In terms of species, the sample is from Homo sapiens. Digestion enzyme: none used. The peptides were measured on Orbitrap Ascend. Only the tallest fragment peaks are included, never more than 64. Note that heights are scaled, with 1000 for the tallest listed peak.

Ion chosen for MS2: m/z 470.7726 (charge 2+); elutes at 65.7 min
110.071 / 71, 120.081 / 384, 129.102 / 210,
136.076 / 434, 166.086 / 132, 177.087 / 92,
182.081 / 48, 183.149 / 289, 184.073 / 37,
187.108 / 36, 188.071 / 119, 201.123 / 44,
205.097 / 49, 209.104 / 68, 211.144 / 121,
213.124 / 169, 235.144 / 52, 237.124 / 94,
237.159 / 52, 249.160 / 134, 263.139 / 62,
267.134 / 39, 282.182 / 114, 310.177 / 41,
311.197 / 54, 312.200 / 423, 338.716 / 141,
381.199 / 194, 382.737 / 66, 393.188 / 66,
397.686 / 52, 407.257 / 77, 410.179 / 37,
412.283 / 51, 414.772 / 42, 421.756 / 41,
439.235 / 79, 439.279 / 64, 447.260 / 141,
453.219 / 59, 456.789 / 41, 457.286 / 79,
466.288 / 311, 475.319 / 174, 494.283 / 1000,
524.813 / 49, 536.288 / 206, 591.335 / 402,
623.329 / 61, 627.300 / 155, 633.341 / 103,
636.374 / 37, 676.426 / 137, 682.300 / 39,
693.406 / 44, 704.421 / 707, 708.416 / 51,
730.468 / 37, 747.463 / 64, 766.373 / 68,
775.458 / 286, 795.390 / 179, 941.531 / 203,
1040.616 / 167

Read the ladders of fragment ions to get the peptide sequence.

Precursor: m/z 470.7726; charge: 2+; neutral mass: 939.531 Da.

y ions, from the C-terminus, starting at water plus a proton (19.018):
y1 166.086: +147.068 = F
y2 237.124: +71.038 = A
y4 447.260: +210.136 = possibly L/I + P (order not shown)
Mass difference, last y ion to MH+: 493.28 = a gap (residues unknown)

b series, N-terminal residue first, counted from a proton (1.007):
b(n) 381.199: +380.192 = a gap (residues unknown)
b(n) 494.283: +113.084 = L/I
b(n) 591.335: +97.052 = P
b(n) 704.421: +113.086 = L/I
b(n) 775.458: +71.037 = A
Last b ion to whole peptide (MH+, less water): 147.07 = F

Partial sequence: {380.192}LPLAF. Any L could be I.

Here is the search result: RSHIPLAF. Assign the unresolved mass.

380.192 Da is RSH, whose residues add up to 380.192.
Whole peptide: calculated 939.529 Da, measured 939.531.

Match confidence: confident
Marked peaks: y1 = 166.086, y2 = 237.124, y4 = 447.260, b3 = 381.199, b4 = 494.283, b5 = 591.335, b6 = 704.421, b7 = 775.458, a4 = 466.288, a6 = 676.426, a7 = 747.463, int. PLA = 282.182, H immonium = 110.071, F immonium = 120.081